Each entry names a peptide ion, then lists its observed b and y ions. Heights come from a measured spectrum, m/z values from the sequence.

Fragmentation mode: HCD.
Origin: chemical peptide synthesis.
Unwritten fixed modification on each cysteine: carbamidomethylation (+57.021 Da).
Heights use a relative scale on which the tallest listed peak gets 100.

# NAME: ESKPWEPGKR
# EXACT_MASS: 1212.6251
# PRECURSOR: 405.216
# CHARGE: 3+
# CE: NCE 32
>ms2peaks
175.119 (20.0%) <y1>
229.148 (46.0%) <y4 2+>
303.214 (4.0%) <y2>
360.235 (30.0%) <y3>
435.235 (13.0%) <y7 2+>
457.288 (100.0%) <y4>
499.283 (2.0%) <y8 2+>
586.331 (9.0%) <y5>
628.309 (1.0%) <b5>
772.410 (6.0%) <y6>
869.463 (4.0%) <y7>
END

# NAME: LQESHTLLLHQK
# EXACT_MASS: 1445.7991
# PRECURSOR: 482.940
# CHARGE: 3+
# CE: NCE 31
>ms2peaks
147.113 (17.5%) <y1>
242.150 (62.5%) <b2>
275.171 (37.5%) <y2>
298.145 (7.5%) <b5 2+>
348.669 (12.5%) <b6 2+>
371.193 (5.0%) <b3>
412.230 (67.5%) <y3>
426.769 (5.0%) <y7 2+>
495.298 (37.5%) <y8 2+>
525.314 (47.5%) <y4>
538.814 (27.5%) <y9 2+>
586.825 (7.5%) <b10 2+>
603.336 (100.0%) <y10 2+>
638.398 (65.0%) <y5>
650.854 (17.5%) <b11 2+>
667.365 (55.0%) <y11 2+>
696.331 (10.0%) <b6>
751.482 (40.0%) <y6>
809.415 (17.5%) <b7>
852.530 (47.5%) <y7>
922.499 (12.5%) <b8>
989.589 (7.5%) <y8>
1035.583 (5.0%) <b9>
1076.621 (5.0%) <y9>
END

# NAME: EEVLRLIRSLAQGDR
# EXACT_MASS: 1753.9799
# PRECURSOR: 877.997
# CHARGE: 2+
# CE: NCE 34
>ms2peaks
175.119 (76.0%) <y1>
259.092 (9.0%) <b2>
290.146 (1.0%) <y2>
347.167 (1.0%) <y3>
358.161 (6.0%) <b3>
475.226 (1.0%) <y4>
505.311 (1.0%) <b8 2+>
546.263 (2.0%) <y5>
627.346 (5.0%) <b5>
659.347 (2.0%) <y6>
704.917 (2.0%) <b12 2+>
733.428 (2.0%) <b13 2+>
740.430 (11.0%) <b6>
746.379 (6.0%) <y7>
748.955 (4.0%) <y13 2+>
790.941 (100.0%) <b14 2+>
813.476 (3.0%) <y14 2+>
853.514 (3.0%) <b7>
1009.615 (2.0%) <b8>
1408.827 (1.0%) <b12>
1465.849 (2.0%) <b13>
1580.875 (13.0%) <b14>
END

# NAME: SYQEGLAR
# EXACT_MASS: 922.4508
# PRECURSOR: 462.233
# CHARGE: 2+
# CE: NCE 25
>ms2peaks
175.119 (6.0%) <y1>
246.156 (12.0%) <y2>
251.103 (30.0%) <b2>
337.185 (20.0%) <y6 2+>
359.240 (3.0%) <y3>
379.161 (9.0%) <b3>
416.262 (37.0%) <y4>
418.717 (8.0%) <y7 2+>
508.204 (4.0%) <b4>
545.304 (57.0%) <y5>
673.363 (100.0%) <y6>
END

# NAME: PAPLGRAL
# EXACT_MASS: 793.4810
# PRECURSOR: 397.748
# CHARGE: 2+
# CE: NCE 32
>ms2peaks
132.102 (2.0%) <y1>
169.097 (21.0%) <b2>
313.703 (43.0%) <y6 2+>
416.262 (36.0%) <y4>
529.346 (47.0%) <y5>
626.398 (100.0%) <y6>
697.436 (24.0%) <y7>
END

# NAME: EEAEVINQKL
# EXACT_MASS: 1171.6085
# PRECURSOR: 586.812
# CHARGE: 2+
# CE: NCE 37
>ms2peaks
132.102 (14.1%) <y1>
259.092 (67.7%) <b2>
260.197 (100.0%) <y2>
330.130 (26.3%) <b3>
388.255 (19.2%) <y3>
422.250 (3.0%) <y7 2+>
459.172 (16.2%) <b4>
502.298 (90.9%) <y4>
558.241 (5.1%) <b5>
615.382 (62.6%) <y5>
714.451 (38.4%) <y6>
843.493 (13.1%) <y7>
914.531 (16.2%) <y8>
END

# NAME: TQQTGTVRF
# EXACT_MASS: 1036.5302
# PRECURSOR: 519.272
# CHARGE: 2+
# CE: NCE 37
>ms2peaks
166.086 (8.0%) <y1>
230.114 (42.0%) <b2>
322.187 (8.0%) <y2>
358.172 (3.0%) <b3>
421.256 (5.0%) <y3>
459.220 (2.0%) <b4>
522.303 (6.0%) <y4>
579.325 (35.0%) <y5>
680.373 (53.0%) <y6>
808.431 (100.0%) <y7>
936.490 (2.0%) <y8>
END

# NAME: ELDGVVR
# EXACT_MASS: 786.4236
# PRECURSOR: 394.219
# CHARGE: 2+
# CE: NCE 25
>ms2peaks
175.119 (19.0%) <y1>
243.134 (4.0%) <b2>
273.156 (4.0%) <y5 2+>
274.187 (59.0%) <y2>
329.698 (2.0%) <y6 2+>
373.256 (13.0%) <y3>
430.277 (61.0%) <y4>
545.304 (100.0%) <y5>
658.388 (4.0%) <y6>
END

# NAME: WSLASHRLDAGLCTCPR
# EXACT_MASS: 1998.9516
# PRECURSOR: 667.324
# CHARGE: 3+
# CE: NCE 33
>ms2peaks
175.119 (7.0%) <y1>
272.172 (7.0%) <y2>
274.119 (17.0%) <b2>
347.144 (4.0%) <y5 2+>
387.203 (4.0%) <b3>
432.202 (6.0%) <y3>
476.262 (1.0%) <b8 2+>
533.250 (14.0%) <y4>
533.775 (4.0%) <b9 2+>
597.804 (3.0%) <b11 2+>
659.821 (9.0%) <y11 2+>
693.281 (26.0%) <y5>
728.351 (24.0%) <y12 2+>
771.867 (59.0%) <y13 2+>
806.365 (4.0%) <y6>
807.385 (88.0%) <y14 2+>
863.386 (13.0%) <y7>
863.927 (75.0%) <y15 2+>
907.443 (100.0%) <y16 2+>
934.423 (33.0%) <y8>
1049.450 (9.0%) <y9>
1162.534 (6.0%) <y10>
END